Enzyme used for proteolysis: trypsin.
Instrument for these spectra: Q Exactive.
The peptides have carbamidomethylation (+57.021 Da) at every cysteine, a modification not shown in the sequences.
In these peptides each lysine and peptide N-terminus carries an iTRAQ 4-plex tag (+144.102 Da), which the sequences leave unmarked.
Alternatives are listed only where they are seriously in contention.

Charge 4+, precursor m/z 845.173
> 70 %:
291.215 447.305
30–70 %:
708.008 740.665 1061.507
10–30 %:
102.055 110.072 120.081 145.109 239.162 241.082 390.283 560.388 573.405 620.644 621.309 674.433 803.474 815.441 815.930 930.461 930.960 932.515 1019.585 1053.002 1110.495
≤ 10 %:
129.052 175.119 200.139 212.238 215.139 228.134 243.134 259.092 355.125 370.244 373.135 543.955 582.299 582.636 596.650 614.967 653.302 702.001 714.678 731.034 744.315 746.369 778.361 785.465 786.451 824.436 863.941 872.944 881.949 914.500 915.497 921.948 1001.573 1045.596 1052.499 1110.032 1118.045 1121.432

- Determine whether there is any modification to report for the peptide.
  Yes, this peptide carries phosphorylation on S4.

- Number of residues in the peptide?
  A total of 24 residues.

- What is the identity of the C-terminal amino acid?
  Lysine, K.

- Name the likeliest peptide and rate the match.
  KRPS[Phospho]FDDRLEDDDFDLIEENLGVK
Confidence: 0.99
Other contenders: nothing close

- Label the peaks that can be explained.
  102.055,imm(E)
120.081,imm(F)
145.109,intact tag
200.139,int NL-CO
215.139,int LE-CO
228.134,int NL
241.082,int EE-H2O
243.134,int LE
259.092,int EE
291.215,y1
355.125,int EEN-H2O
370.244,b4-H3PO4++
373.135,int EEN
390.283,y2
447.305,y3
560.388,y4
573.405,b2
653.302,b13+++
674.433,y5
740.665,b15+++
778.361,b16+++
785.465,y6-H2O
786.451,y6-NH3
803.474,y6
815.441,b11-H3PO4++
872.944,b12-H3PO4++
914.500,y7-H2O
915.497,y7-NH3
930.461,b13-H3PO4++
930.960,b13-H3PO4++ isotope
932.515,y7
1001.573,b6-H3PO4
1045.596,y8
1061.507,b15-H3PO4++
1110.495,b15++
1118.045,b16-H3PO4++